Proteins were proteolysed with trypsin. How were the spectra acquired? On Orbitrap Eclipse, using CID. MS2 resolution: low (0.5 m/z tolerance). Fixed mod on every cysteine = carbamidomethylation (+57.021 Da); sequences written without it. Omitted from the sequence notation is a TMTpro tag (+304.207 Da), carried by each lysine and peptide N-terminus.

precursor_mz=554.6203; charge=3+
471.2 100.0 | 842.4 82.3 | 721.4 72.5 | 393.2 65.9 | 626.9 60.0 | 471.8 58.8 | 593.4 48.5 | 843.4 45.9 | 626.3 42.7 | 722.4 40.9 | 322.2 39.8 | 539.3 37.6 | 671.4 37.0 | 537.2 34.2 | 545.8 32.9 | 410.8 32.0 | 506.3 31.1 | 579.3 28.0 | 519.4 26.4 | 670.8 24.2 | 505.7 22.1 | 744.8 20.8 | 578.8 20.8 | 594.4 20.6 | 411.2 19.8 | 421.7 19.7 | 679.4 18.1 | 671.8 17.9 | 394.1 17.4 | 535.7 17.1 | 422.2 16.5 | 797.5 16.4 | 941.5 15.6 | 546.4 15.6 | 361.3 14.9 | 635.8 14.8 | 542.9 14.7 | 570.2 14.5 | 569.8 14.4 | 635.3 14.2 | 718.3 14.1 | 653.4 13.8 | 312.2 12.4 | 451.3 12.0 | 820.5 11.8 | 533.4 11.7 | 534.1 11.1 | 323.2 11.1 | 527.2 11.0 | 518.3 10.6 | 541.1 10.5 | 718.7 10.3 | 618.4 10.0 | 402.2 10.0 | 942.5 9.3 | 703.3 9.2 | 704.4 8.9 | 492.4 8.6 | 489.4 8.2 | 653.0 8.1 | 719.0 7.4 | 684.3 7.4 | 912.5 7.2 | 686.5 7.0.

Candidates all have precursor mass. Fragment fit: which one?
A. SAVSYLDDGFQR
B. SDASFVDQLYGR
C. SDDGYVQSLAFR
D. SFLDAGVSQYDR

C.

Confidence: 0.99
Fragment assignments:
mz,ion
471.2,b6 2+
842.4,b5
721.4,y6
393.2,y3
593.4,y5
843.4,b5 isotope
626.3,b9-H2O 2+
722.4,y6 isotope
322.2,y2
410.8,y7 2+
506.3,y4
670.8,b10 2+
744.8,b11 2+
578.8,b8 2+ or y10 2+
594.4,y5 isotope
679.4,b4
394.1,y3 isotope
535.7,b7 2+
941.5,b6
361.3,y6 2+
635.3,b9 2+
820.5,y7
942.5,b6 isotope
492.4,y8 2+